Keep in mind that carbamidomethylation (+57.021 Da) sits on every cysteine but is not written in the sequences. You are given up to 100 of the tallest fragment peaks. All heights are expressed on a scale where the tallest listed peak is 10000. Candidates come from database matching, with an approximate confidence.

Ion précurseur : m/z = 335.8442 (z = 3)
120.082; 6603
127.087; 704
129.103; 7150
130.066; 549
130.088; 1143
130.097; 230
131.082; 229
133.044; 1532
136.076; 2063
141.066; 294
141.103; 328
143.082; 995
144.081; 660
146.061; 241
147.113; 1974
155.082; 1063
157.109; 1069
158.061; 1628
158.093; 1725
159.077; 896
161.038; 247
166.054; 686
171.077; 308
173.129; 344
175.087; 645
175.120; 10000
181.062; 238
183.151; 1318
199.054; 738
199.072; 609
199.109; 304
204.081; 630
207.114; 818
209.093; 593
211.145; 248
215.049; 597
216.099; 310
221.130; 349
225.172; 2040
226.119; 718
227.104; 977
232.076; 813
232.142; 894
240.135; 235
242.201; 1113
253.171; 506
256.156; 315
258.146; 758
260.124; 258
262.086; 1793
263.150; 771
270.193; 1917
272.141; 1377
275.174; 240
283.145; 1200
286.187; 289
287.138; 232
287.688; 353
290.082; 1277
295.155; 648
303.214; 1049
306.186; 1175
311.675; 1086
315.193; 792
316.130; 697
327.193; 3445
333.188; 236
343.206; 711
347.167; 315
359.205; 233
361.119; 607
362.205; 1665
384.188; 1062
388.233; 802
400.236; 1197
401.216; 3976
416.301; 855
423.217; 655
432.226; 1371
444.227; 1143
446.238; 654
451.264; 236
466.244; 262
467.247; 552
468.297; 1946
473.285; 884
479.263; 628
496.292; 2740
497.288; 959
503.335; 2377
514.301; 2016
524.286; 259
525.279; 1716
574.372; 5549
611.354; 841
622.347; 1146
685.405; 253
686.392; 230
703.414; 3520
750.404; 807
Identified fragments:
- y(1), 175.120
- y(5), 574.372
- y(6), 703.414
- y(4), 503.335
- y(1)-NH3, 158.093
- imm C(cam), 133.044
- y(7)++, 432.226
- y(1)-H2O, 157.109
- y(2), 303.214
- b(2), 143.082
- y(3), 416.301
- y(6)-H2O++, 343.206
- y(7)-H2O++, 423.217
- internal ACE, 361.119
- y(5)++, 287.688
- y(2)-NH3, 286.187
- y(6)-H2O, 685.405
- y(6)-NH3, 686.392
Peptide candidates:
* AACEASLKR 99%
Modifications: only the fixed ones
Chemical formula: C40H72N14O14S
Calculated mass: 1004.5073 Da
Precursor error: +3.4 ppm
Matched intensity: 28%
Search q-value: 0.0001
Precursor neutral mass: 1004.511 Da
Order taken from the database: none

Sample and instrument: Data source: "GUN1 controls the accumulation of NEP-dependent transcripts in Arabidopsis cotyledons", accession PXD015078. Sampled organism(s): Arabidopsis thaliana. Soluble proteins from ground 6 DAS seedlings in HEPES buffer, short SDS-PAGE, in-gel trypsin digestion; nanoLC on a 40 cm C18 column, 60 min gradient, Q Exactive HF DDA (top 30). The sample: strain: Col-0; genotype: wild type; material: seedlings (cotyledons); treatment: lincomycin; time: 6 days after sowing; extract: soluble protein fraction. The proteins were cleaved with trypsin.